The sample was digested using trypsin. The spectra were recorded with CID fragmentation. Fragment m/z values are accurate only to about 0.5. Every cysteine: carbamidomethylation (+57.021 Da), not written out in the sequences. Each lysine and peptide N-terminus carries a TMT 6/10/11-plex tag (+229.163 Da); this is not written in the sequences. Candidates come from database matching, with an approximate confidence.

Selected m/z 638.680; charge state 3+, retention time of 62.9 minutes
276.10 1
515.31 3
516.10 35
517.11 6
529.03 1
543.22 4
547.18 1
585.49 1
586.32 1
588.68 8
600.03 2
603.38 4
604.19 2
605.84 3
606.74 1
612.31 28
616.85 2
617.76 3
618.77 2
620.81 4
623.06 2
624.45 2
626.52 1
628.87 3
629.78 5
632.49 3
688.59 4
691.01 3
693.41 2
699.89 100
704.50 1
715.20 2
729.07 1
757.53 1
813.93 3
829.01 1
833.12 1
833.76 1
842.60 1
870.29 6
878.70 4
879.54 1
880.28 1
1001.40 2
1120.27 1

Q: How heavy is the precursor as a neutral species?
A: 1913.018 Da, calculated as (m/z − 1.00728) × 3.

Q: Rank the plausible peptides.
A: GGGDPSETLRGEQILR 0.95

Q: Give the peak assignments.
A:
- 699.89: y12^2
- 516.10: b4
- 628.87: b11^2
- 813.93: b14^2
- 691.01: y12-18^2
- 517.11: b4 M+1

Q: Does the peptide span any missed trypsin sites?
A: 1: after R10.

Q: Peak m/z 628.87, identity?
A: The ion b11^2 accounts for m/z 628.87: the first 11 residues (GGGDPSETLRG), charge 2+.

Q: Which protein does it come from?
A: Rho guanine nucleotide exchange factor 18 (Arhgef18, Q6P9R4), residues 897 to 912.